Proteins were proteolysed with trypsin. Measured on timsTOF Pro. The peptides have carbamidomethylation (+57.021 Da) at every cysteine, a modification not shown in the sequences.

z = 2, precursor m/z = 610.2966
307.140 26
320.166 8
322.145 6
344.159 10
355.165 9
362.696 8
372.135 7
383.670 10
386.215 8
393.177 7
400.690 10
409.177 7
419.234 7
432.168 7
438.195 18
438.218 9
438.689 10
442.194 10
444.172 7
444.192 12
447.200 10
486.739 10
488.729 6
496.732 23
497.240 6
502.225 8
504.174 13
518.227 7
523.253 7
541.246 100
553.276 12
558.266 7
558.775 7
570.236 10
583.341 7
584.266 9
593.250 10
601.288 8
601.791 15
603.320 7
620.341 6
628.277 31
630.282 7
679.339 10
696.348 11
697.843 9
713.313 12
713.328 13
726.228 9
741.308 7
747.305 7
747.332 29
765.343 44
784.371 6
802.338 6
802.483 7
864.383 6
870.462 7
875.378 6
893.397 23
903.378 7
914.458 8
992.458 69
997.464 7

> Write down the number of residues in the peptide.
The peptide has 10 residues.

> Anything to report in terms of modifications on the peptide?
Negative.

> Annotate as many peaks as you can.
541.246 is y4, 992.458 is y8, 765.343 is y6, 628.277 is y5, 747.332 is y6-H2O, 307.140 is y2, 893.397 is y7, 496.732 is y8++, 438.195 is y7-H2O++, 601.791 is parent-NH3++, 553.276 is y9++, 444.192 is y3, 438.689 is y7-NH3++, 447.200 is y7++, 679.339 is b6, 601.288 is parent-H2O++, 322.145 is internal HSP, 875.378 is y7-H2O

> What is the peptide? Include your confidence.
NIVQHSPHCK
Confidence: 99%

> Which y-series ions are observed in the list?
y2, y3, y4, y5, y6, y7, y8 and y9.

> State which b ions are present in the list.
b6.

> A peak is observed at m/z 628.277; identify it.
That peak, m/z 628.277, is y5: the last 5 residues (SPHCK), charge 1+.